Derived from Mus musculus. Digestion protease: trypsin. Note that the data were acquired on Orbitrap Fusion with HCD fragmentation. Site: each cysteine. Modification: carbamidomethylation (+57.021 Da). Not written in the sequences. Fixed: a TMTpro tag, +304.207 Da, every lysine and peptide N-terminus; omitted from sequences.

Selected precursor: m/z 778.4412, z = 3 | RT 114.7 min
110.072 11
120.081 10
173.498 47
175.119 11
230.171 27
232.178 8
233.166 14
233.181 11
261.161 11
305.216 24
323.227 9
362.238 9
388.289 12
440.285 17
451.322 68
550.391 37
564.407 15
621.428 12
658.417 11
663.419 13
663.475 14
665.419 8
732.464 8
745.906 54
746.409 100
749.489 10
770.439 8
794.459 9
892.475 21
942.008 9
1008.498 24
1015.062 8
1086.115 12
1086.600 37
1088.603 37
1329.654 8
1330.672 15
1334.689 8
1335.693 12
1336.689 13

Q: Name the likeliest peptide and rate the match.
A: GGPFTEDKVEDVK 99%

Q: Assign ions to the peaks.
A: 120.081 = imm(F), 305.216 = whole tag, 362.238 = b1, 451.322 = y1, 550.391 = y2, 663.419 = y6++, 665.419 = y3, 770.439 = b9++, 794.459 = y4, 892.475 = b11++, 942.008 = b12++, 1008.498 = b7

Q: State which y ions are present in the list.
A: y1, y2, y3, y4 and y6.

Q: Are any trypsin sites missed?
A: Total missed: 1 (after K8).

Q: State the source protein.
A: Solute carrier family 15 member 4 (Slc15a4, Q91W98), residues 305 to 317.